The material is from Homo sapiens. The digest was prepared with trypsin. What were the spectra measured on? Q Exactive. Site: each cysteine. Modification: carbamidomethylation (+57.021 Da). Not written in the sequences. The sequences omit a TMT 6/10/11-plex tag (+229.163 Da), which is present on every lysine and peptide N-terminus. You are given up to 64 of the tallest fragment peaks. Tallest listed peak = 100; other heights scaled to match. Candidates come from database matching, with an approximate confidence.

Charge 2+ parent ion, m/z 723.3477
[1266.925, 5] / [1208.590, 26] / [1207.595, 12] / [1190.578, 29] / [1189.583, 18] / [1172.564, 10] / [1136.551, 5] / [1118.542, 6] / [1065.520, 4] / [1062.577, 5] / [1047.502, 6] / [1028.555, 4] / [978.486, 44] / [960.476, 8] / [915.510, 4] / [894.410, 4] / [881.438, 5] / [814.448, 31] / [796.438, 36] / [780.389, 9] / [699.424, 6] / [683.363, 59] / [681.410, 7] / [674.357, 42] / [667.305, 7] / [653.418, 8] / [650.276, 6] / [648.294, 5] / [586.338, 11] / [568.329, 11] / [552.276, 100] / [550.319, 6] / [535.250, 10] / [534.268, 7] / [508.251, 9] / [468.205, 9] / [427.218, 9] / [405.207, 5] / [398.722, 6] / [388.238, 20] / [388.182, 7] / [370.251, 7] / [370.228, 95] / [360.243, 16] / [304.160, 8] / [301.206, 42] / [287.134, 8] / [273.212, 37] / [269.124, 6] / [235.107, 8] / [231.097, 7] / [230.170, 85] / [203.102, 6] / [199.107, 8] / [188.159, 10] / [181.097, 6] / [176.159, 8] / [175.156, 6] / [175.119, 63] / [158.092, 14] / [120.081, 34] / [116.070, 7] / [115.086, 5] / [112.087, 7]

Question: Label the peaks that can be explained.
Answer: {"y1 +R": 175.12, "y2 +E": 304.16, "y3 +T": 405.21, "y4 +F": 552.28, "y5 +D": 667.31, "y6 +L": 780.39, "y7 +T": 881.44, "y8 +P": 978.49, "b1 +A": 301.21, "b2 +S(+79.97)": 468.21, "b6": 894.41, "y1-NH3": 158.09, "y2-NH3": 287.13, "y3-NH3": 388.18, "y4-H2O": 534.27, "y4-NH3": 535.25, "y5-NH3": 650.28, "y8-H2O": 960.48, "y9-H3PO4": 1047.50, "b2-H3PO4": 370.23, "b4-H3PO4": 568.33, "b4-H2O": 648.29, "b5-H3PO4": 681.41, "b6-H3PO4": 796.44, "a1": 273.21, "prec-H3PO4++": 674.36, "internal-PT-H2O": 181.10, "internal-PT": 199.11, "internal-TE-CO": 203.10, "internal-TE": 231.10, "internal-PTLD": 427.22, "imm(R-NH3)": 112.09, "imm(F)": 120.08, "tag ion": 230.17}

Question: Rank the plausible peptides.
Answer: AS(+79.97)PTLDFTER (high)